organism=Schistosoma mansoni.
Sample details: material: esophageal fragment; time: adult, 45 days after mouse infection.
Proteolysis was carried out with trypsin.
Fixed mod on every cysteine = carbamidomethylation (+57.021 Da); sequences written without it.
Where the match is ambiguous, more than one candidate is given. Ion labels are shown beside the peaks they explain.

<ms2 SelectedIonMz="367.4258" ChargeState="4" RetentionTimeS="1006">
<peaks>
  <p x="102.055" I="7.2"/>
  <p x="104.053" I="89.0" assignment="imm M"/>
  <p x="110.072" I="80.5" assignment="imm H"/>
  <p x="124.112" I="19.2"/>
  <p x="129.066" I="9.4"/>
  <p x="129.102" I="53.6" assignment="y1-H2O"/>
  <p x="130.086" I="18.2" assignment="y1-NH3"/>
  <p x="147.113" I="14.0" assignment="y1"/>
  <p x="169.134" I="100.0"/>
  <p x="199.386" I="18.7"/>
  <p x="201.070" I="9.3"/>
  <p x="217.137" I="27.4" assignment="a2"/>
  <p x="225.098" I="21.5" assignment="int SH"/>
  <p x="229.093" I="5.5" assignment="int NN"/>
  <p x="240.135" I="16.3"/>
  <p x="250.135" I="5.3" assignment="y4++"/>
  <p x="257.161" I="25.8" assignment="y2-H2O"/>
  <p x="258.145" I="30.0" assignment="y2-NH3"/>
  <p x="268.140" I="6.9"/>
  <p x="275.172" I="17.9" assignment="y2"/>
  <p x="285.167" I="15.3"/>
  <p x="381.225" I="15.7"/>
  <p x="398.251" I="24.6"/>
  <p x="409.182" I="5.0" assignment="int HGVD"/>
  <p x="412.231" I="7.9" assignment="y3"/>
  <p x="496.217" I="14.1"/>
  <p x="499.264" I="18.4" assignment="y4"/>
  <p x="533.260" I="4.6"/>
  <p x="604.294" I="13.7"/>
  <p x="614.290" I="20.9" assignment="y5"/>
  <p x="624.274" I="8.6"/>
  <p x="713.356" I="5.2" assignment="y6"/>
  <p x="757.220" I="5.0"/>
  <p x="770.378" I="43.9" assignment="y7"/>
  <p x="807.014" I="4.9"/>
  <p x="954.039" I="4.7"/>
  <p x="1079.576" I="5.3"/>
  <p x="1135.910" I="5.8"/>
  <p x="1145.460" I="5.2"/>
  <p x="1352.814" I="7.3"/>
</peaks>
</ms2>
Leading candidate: LMNNSHGVDSHQK
Confidence: 99%
Other contenders: none close
PTMs: none | Formula: C59H95N21O21S | Theoretical neutral mass: 1465.6732 Da | Error: +0.6 ppm | Matched intensity: 60% | Backbone bonds with an ion: 7 of 12 | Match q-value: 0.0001 | Taxon: Schistosoma mansoni | Precursor neutral mass: 1465.674 Da